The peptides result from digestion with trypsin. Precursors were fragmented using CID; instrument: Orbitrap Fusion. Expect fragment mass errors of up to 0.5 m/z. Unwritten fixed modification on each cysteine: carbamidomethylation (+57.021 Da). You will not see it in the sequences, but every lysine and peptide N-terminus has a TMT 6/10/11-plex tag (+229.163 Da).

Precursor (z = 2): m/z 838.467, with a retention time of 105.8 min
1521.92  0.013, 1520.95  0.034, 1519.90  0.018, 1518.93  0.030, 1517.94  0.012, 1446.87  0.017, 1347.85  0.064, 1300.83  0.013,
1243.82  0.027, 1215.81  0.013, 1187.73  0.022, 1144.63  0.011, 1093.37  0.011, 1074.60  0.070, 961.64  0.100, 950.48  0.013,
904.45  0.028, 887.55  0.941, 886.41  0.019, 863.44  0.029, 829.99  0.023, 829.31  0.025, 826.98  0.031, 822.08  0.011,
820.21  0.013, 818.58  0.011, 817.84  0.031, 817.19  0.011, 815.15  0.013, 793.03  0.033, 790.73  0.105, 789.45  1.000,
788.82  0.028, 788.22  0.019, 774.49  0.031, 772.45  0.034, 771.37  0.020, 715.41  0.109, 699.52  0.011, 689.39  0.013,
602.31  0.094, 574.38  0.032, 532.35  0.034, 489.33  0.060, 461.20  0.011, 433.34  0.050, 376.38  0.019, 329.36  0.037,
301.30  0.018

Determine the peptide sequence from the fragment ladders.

With m/z 838.467 and charge 2+, the precursor has a neutral mass of 1674.919 Da.

Series: y; read from: C-terminus; start: water plus a proton (19.018):
y2 433.34: +414.32 = a gap that may be G + K(+229.16) (this step gives no order)
y3 532.35: +99.01 = V
y5 789.45: +257.10 = a gap that may be A + W, or C(+57.02) + P, or E + Q, or R + T (this step gives no order)
y6 904.45: +115.00 = D
y7 961.64: +57.19 = G
y8 1074.60: +112.96 = L/I
y9 1187.73: +113.13 = L/I
y10 1347.85: +160.12 = C(+57.02)
From the last y ion to the whole peptide (MH+): 328.08 = V with the terminal +229.16

b series, read from the N-terminus, starting from a proton (1.007):
b1 329.36: +328.35 = V with the terminal +229.16
b2 489.33: +159.97 = C(+57.02)
b3 602.31: +112.98 = L/I
b4 715.41: +113.10 = L/I
b6 887.55: +172.14 = a gap that may be A + T, or D + G (this step gives no order)
b8 1144.63: +257.08 = a gap that may be A + W, or C(+57.02) + P, or E + Q, or R + T (this step gives no order)
b9 1243.82: +99.19 = V
Spacing between the final b ion and MH+ minus water: 414.10 = a gap that may be G + K(+229.16) (this step gives no order)

Combined: VCLLGD[gap 257.08]V[gap 414.32]. These steps give only the mass of each gap. L = Leu or Ile.

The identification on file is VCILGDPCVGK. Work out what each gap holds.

PC[Carbamidomethyl] accounts for the 257.08 gap (calc. 257.083).
GK[TMT6plex] accounts for the 414.32 gap (calc. 414.279).
Calculated mass 1674.920 Da; observed 1674.919 Da.

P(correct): 99%
Assignments: 329.36 b1 | 433.34 y2 | 489.33 b2 | 532.35 y3 | 574.38 a3 | 602.31 b3 | 715.41 b4 | 789.45 y5 | 887.55 b6 | 904.45 y6 | 961.64 y7 | 1074.60 y8 | 1144.63 b8 | 1187.73 y9 | 1243.82 b9 | 1347.85 y10